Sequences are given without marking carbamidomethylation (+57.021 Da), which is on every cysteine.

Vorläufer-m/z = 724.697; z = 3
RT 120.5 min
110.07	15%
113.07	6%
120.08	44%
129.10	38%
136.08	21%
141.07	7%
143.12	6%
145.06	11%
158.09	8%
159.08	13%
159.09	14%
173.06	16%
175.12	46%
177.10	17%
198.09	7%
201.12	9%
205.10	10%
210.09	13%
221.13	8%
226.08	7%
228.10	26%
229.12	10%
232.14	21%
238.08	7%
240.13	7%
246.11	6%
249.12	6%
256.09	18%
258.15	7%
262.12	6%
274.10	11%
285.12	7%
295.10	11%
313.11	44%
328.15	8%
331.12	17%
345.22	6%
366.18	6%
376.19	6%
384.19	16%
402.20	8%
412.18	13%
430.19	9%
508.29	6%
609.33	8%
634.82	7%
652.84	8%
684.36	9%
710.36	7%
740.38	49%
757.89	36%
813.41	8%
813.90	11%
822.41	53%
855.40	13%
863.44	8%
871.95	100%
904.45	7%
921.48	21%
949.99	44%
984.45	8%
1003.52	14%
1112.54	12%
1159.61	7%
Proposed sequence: DGTGVVEFVRKEDMTYAVR - near certain, 99%
PTMs: none
Explained intensity: 71%
Bond coverage: 16 of 18
From protein: Serine/arginine-rich splicing factor 1 (SRSF1, Q07955)
Species: Homo sapiens
Observed mass: 2171.069 Da
Annotated peaks: 120.08 = imm(F), 136.08 = imm(Y), 141.07 = internal GT-H2O, 145.06 = a2, 158.09 = y1-NH3, 159.08 = internal GT, 173.06 = b2, 175.12 = y1, 201.12 = internal VE-CO, 229.12 = internal VE, 240.13 = internal KE-H2O, 246.11 = a3, 256.09 = b3-H2O, 258.15 = internal KE, 274.10 = b3, 313.11 = b4-H2O, 331.12 = b4, 345.22 = y3, 376.19 = internal VEF, 402.20 = a5, 412.18 = b5-H2O, 430.19 = b5, 508.29 = y4, 609.33 = y5, 634.82 = y10++, 684.36 = y11++, 740.38 = y6, 757.89 = y12++, 813.41 = y13-H2O++, 813.90 = y13-NH3++, 822.41 = y13++, 855.40 = y7, 863.44 = y14-NH3++, 871.95 = y14++, 921.48 = y15++, 949.99 = y16++, 984.45 = y8, 1112.54 = y9

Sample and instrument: The sample was obtained from Homo sapiens. The sample: material: peripheral blood mononuclear cells; treatment: inflammatory stimulation plus dexamethasone; extract: nuclear proteins; method: Q Exactive LC-MS/MS. Proteins were proteolysed with trypsin. Fragmentation | HCD.